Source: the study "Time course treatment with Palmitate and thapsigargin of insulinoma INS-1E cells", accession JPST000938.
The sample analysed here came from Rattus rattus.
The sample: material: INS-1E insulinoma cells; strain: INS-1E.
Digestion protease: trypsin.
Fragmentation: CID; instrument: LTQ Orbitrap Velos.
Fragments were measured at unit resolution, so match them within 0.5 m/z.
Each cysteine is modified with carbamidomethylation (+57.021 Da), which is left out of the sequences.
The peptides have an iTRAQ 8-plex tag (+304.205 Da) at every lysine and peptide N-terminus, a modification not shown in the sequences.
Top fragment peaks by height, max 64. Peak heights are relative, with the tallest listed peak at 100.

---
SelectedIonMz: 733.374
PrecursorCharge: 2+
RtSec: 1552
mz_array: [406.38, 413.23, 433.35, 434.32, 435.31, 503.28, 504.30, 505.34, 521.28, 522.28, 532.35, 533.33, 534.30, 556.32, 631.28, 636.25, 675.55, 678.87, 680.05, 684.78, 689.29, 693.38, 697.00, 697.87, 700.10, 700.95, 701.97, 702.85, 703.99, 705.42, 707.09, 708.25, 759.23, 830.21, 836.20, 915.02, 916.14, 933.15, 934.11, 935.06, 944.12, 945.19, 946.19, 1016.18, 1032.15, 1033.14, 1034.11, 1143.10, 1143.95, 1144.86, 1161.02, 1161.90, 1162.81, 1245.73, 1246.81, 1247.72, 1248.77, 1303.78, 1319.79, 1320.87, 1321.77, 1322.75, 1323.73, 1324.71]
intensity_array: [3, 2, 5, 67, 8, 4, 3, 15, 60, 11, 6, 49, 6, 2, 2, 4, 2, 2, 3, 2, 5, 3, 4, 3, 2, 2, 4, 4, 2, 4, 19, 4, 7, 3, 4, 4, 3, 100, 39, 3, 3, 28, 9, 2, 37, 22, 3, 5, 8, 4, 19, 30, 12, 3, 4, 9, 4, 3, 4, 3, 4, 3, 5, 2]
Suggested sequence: EVPEADATSSR - 0.99
Modifications: only the fixed ones | Formula: C53[13C]7H100N17[15N]O24 | Calculated monoisotopic mass: 1464.7363 Da | Intensity explained: 69% | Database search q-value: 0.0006 | From protein: C-Jun-amino-terminal kinase-interacting protein 3 (Mapk8ip3, E9PSK7) | Position in protein: 748-758 | Neutral mass: 1464.733 Da
Annotation: 933.15 y9, 434.32 b1, 521.28 y5, 533.33 b2, 934.11 y9 iso1, 1032.15 y10, 945.19 b6, 1033.14 y10 iso1, 707.09 y7, 505.34 a2, 522.28 y5 iso1, 946.19 b6 iso1, 435.31 b1 iso1, 759.23 b4, 534.30 b2 iso1, 708.25 y7 iso1, 836.20 y8, 830.21 b5, 1016.18 b7